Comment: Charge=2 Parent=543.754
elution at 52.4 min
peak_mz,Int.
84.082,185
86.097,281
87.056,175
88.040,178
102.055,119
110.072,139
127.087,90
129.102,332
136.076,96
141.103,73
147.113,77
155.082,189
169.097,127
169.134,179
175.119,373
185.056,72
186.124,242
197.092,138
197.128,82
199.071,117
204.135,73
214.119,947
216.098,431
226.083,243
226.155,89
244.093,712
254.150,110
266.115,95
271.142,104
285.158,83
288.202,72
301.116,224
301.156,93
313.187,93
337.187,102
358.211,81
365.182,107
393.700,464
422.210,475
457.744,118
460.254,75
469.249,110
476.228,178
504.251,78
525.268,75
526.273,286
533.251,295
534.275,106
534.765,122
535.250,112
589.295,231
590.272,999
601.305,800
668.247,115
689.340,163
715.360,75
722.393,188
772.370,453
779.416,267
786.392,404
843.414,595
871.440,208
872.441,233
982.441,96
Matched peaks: y1 +R = 175.119, y4 +PGM(ox) = 476.228, y5 +G = 533.251, y6 +G = 590.272, y7 +V = 689.340, y8 +P = 786.392, y8^2+ = 393.700, y9 +G = 843.414, y9^2+ = 422.210, b2 +NE = 244.093, b3 +G = 301.116, y5-CH4SO = 469.249, y6-CH4SO = 526.273, y8-CH4SO = 722.393, y9-CH4SO = 779.416, b2-H2O = 226.083, a1 = 87.056, a2 = 216.098, internal GP-CO = 127.087, internal GP = 155.082, internal PV-CO = 169.134, internal PV = 197.128, internal VGG = 214.119, internal GPV = 254.150, immonium E = 102.055
What it could be:
1. NEGPVGGPGM(ox)R	firm
Modified residues: oxidation on M10 | Chemical formula: C43H71N15O16S | Explained intensity: 58% | Order not shown by the fragments: N1-E2, P8-M10

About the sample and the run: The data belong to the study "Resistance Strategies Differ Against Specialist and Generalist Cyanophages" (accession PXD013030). Experimental condition: organism: Synechococcus; treatment: cyanophage infection. The proteins underwent trypsin digestion. The mass spectrometer used was Q Exactive, with HCD as the fragmentation method.